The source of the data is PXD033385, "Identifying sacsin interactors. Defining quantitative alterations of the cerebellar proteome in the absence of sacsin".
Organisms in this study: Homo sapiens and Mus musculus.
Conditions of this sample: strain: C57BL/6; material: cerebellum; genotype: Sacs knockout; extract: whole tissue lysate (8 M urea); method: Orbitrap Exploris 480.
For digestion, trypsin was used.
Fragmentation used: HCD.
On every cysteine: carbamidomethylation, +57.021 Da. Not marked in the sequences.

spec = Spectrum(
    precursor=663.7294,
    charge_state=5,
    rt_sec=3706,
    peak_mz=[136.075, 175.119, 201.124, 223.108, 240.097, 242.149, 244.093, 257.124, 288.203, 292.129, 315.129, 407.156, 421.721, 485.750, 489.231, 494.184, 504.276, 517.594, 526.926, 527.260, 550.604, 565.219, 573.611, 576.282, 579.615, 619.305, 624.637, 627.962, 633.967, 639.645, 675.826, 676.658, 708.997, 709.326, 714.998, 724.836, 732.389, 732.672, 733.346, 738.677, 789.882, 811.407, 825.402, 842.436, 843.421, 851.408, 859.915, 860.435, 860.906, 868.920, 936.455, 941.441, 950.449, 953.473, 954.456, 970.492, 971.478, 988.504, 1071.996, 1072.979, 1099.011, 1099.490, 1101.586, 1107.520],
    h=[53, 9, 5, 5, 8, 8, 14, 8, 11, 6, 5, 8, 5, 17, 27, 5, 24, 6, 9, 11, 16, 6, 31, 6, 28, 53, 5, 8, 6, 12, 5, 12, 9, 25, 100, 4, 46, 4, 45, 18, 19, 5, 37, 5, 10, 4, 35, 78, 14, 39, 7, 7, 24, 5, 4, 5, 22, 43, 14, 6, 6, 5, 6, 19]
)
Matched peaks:
  175.12 y1+
  288.20 y2+
  504.28 y4+
  619.31 y5+
  732.39 y6+
  988.50 y8+
  1101.59 y9+
  576.28 b9++
  675.83 b11++
  733.35 b12++
  489.23 b12+++
  789.88 b13++
  526.93 b13+++
  825.40 b14++
  550.60 b14+++
  868.92 b15++
  579.62 b15+++
  950.45 b16++
  633.97 b16+++
  676.66 b17+++
  1072.00 b18++
  715.00 b18+++
  1107.52 b19++
  738.68 b19+++
  842.44 y7-H2O+
  843.42 y7-NH3+
  421.72 y7-H2O++
  970.49 y8-H2O+
  971.48 y8-NH3+
  485.75 y8-H2O++
  724.84 b12-NH3++
  859.92 b15-H2O++
  941.44 b16-H2O++
  1099.01 b19-NH3++
  242.15 internal-IQ
  244.09 internal-QD
  257.12 internal-QQ
  292.13 internal-YQ
  315.13 internal-QAD
  407.16 internal-YQD
  136.08 imm Y
  527.26 b13+++ isotope
Putative peptide: QRSELEDRHQADIASYQDAIQQLDSELR (highly likely)
Modifications: none
Monoisotopic mass: 3313.5923 Da
Mass error: +5.5 ppm
Share of listed intensity explained: 77%
Source protein: Neurofilament heavy polypeptide (Nefh, P19246)
Protein's organism: Mus musculus
Neutral mass: 3313.611 Da
Residues the ladder does not order: Q1-H9, Q10-A11, S25-E26